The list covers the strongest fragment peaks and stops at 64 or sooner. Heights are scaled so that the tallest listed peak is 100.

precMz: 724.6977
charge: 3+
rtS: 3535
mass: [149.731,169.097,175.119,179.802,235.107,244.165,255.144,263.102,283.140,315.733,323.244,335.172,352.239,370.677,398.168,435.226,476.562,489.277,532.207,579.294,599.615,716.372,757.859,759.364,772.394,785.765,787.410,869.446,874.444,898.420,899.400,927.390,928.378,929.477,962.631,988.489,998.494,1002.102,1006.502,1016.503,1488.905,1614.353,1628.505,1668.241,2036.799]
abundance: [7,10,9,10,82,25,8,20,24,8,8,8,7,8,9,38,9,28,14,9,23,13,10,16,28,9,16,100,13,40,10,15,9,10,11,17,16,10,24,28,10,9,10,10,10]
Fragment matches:
244.165	y2
716.372	y6
787.410	y7
874.444	y8
988.489	y9
759.364	b6
929.477	b8
1016.503	b9
323.244	b3-H2O
998.494	b9-H2O
283.140	internal PAN
532.207	internal C(+57.02)EEL
Top candidate: KIVC(+57.02)EELGSPANSAVNC(+57.02)VPK
Conf.: probable
PTMs: carbamidomethylation on C4 and carbamidomethylation on C17; Precursor mass error: -0.1 ppm; Backbone bonds with an ion: 8 of 19; Stretches of unproven order: K1-E6, L7-G8, P10-A11, V15-V18, P19-K20

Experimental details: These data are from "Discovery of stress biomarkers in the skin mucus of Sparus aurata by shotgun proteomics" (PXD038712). The specimen is from Sparus aurata. Sample conditions: material: skin mucus; treatment: hypoxia. Proteins were cut into peptides with trypsin. The mass spectrometer used for acquisition was Q Exactive.